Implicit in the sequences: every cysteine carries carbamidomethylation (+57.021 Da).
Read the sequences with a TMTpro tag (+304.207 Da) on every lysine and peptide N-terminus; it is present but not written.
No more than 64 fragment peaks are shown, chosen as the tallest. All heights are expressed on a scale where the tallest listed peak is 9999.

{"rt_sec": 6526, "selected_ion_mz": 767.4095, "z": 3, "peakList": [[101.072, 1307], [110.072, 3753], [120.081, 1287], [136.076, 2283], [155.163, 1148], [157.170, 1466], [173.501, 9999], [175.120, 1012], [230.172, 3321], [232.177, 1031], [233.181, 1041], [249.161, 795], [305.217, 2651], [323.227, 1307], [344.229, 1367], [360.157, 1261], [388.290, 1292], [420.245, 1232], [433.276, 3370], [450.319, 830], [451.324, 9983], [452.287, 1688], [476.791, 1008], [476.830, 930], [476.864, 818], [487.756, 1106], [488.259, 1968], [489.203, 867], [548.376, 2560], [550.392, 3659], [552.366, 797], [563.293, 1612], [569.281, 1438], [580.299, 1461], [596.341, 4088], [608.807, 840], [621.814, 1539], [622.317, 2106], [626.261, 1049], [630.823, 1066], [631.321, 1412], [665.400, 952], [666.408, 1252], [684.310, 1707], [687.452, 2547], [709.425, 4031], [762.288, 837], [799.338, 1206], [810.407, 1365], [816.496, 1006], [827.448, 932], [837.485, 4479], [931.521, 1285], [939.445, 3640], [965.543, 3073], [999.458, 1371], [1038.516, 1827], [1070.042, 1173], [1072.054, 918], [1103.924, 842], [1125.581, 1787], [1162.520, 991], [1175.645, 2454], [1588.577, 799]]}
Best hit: QYLQQCPFDEHVK
Confidence: 0.90
Other candidates: none in contention
PTMs: only the fixed ones; Elemental formula: C91[13C]14H160N22[15N]4O29S; Monoisotopic mass: 2299.1916 Da; Share of listed intensity explained: 46%; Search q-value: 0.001; Source protein: Albumin (ALB, P02769); Residues: 53-65; Taxon: Bos taurus; Measured neutral mass: 2299.207 Da; Termini: one end was not made by the enzyme; Order not fixed by the main ion series: P7-F8
Identified fragments: 101.072 = imm Q | 110.072 = imm H | 120.081 = imm F | 136.076 = imm Y | 305.217 = cleaved tag | 344.229 = y3^2+ | 360.157 = internal PFD | 433.276 = b1 | 451.324 = y1 | 489.203 = internal PFDE | 550.392 = y2 | 596.341 = b2 | 626.261 = internal PFDEH | 687.452 = y3 | 709.425 = b3 | 816.496 = y4 | 837.485 = b4 | 931.521 = y5 | 965.543 = b5 | 1125.581 = b6 | 1175.645 = y7

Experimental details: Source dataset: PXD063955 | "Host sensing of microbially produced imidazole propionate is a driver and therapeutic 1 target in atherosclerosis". Species: Mus musculus. Proteolysis was carried out with trypsin. How were the spectra acquired? On Orbitrap Fusion, using HCD.